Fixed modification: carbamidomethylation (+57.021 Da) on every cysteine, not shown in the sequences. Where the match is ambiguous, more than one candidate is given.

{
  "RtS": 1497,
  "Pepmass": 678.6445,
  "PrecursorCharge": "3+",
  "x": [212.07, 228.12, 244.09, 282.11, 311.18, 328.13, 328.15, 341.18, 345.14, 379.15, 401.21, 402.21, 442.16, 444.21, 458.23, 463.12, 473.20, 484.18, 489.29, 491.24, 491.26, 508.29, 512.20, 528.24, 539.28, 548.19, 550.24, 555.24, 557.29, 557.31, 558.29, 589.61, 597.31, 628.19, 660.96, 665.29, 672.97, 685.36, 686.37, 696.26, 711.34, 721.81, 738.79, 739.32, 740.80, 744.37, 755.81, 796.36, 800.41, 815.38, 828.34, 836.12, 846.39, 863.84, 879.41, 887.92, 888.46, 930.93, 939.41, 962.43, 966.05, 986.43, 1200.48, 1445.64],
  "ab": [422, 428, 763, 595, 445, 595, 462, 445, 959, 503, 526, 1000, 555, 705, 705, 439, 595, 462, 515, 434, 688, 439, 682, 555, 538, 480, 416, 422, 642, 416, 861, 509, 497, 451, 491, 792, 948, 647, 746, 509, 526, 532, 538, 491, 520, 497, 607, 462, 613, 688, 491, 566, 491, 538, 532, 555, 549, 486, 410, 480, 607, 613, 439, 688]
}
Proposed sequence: DQTVIQNTDGNNNEAW(+15.99)AK 35%
Precursor neutral mass: 2032.912 Da
Peak identities: 491.26 y4; 962.43 y8; 739.32 y13 2+; 244.09 b2; 345.14 b3; 444.21 b4; 557.29 b5; 685.36 b6; 402.21 y3-H2O; 473.20 y8-NH3 2+; 539.28 b5-H2O; 672.97 precursor-NH3 3+

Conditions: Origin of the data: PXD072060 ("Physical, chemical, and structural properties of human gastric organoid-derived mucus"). Species in the dataset: Homo sapiens and Sus scrofa domesticus. Sample details: material: bioengineered gastric mucus (organoid air-liquid interface monolayer); strain: gastric organoid. Peptides were produced with trypsin as the protease. For these measurements the instrument was Bruker Daltonics timsTOF series.